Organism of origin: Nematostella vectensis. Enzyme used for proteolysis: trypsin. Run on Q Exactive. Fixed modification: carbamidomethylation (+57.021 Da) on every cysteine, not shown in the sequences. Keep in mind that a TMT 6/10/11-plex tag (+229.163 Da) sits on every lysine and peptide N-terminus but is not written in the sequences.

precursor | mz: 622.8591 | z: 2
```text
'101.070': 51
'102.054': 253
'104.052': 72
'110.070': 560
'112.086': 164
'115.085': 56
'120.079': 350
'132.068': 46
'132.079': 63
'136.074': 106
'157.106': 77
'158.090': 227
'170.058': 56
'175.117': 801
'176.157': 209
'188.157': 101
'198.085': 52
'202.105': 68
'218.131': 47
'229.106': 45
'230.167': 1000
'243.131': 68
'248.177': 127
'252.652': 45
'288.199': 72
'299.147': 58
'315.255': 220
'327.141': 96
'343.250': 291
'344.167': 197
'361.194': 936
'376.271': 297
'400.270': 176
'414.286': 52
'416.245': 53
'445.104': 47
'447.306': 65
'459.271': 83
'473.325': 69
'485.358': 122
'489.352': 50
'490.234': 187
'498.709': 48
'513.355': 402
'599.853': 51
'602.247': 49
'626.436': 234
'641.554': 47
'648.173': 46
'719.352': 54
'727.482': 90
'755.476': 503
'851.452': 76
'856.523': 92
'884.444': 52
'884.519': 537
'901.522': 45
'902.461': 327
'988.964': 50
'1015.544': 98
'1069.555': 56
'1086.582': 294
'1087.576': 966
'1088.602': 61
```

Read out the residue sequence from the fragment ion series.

Taking the precursor at m/z 622.8591 with its charge of 2+, we get a neutral mass of 1243.704 Da.

We read the y series from the C-terminus, starting from water plus a proton (19.018):
y1 175.117: +156.099 = R
y2 361.194: +186.077 = W
y3 490.234: +129.040 = E
y(n) 902.461: +412.227 = a gap of unknown composition
Interval from the last y ion to the full peptide (MH+): 342.25 = L/I with the terminal +229.16

b ladder, read from the N-terminal end, beginning with a proton (1.007):
b1 343.250: +342.243 = L/I with the terminal +229.16
b2 400.270: +57.020 = G
b3 513.355: +113.085 = L/I
b4 626.436: +113.081 = L/I
b5 755.476: +129.040 = E
b6 884.519: +129.043 = E
From the last b ion to the whole peptide (MH+ - H2O): 342.18 = a gap, perhaps R + W

The spectrum matches LGLLEEWR, whose calculated mass is 1243.713 Da. The ladders do not distinguish L from I.

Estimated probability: 0.99
Fragment assignments: imm E (102.05), imm R-NH3 (112.09), y1-H2O (157.11), y1-NH3 (158.09), y1 (175.12), whole tag (230.17), internal LE (243.13), a1 (315.26), b1 (343.25), y2-NH3 (344.17), y2 (361.19), b2 (400.27), a3 (485.36), y3 (490.23), b3 (513.36), y4-NH3 (602.25), b4 (626.44), a5 (727.48), b5 (755.48), a6 (856.52), y7-H2O (884.44), b6 (884.52), y7 (902.46)